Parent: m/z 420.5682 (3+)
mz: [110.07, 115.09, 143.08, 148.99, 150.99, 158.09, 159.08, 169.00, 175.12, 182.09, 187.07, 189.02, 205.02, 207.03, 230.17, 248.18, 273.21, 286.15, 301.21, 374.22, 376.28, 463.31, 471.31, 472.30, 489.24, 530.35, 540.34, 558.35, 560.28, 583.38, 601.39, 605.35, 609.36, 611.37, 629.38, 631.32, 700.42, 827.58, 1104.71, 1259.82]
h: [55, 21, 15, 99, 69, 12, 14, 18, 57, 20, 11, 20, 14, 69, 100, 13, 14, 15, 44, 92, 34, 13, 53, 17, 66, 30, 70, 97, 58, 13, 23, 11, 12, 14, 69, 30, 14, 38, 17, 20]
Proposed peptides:
  (+229.16)-ALGSAAADAQR: 0.99
PTMs: a TMT 6/10/11-plex tag on the N-terminus
Theoretical neutral mass: 1258.6833 Da
Precursor mass error: -0.4 ppm
Share of listed intensity explained: 62%
Neutral mass: 1258.683 Da
Fragment assignments: 175.12: y1, 374.22: y3, 489.24: y4, 560.28: y5, 631.32: y6, 301.21: b1, 471.31: b3, 558.35: b4, 629.38: b5, 700.42: b6, 158.09: y1-NH3, 286.15: y2-NH3, 540.34: b4-H2O, 611.37: b5-H2O, 273.21: a1, 530.35: a4, 601.39: a5, 115.09: AA-CO internal, 143.08: AA internal, 159.08: SA internal, 187.07: AD internal, 230.17: whole tag

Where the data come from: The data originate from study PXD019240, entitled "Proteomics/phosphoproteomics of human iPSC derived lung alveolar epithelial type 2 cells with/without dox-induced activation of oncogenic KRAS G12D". The material is from Homo sapiens. Sample details: strain: iPSC line with NKX2-1 GFP and SFTPC tdTomato reporters; material: iPSC-derived alveolar epithelial type 2 cells; genotype: doxycycline-inducible KRAS G12D in AAVS1; extract: whole proteome; tmt mix: doxycycline vs vehicle. Cleavage enzyme: trypsin. Spectra from Q Exactive HF-X. Multiply charged fragments may be listed at their singly charged m/z, since the data were charge-deconvoluted.